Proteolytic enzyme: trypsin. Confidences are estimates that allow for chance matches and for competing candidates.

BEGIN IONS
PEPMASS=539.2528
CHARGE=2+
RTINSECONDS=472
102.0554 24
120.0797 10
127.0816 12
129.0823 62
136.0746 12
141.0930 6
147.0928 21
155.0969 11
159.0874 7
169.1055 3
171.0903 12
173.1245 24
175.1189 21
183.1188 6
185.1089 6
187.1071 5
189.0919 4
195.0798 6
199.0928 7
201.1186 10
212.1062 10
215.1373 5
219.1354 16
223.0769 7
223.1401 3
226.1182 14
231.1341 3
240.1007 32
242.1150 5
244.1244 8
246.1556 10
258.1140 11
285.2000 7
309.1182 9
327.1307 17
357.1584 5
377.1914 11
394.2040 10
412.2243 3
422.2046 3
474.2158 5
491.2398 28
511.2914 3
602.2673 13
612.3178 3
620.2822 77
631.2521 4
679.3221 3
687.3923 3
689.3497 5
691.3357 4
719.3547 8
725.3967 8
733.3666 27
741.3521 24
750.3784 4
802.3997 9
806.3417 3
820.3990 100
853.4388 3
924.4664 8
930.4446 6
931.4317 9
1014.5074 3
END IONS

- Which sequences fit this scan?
  EQSIENMAR
Confidence in the match: 0.99

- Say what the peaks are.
  y7 (820.3990), y5 (620.2822), b2-H2O (240.1007), y4 (491.2398), y6 (733.3666), a1 (102.0554), y1 (175.1189), b3-H2O (327.1307), y5-H2O (602.2673), y2 (246.1556), y8-NH3 (931.4317), y8-H2O (930.4446), y4-NH3 (474.2158)

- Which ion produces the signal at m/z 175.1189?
  Peak m/z 175.1189 -> y1: the last residue (R), charge 1+.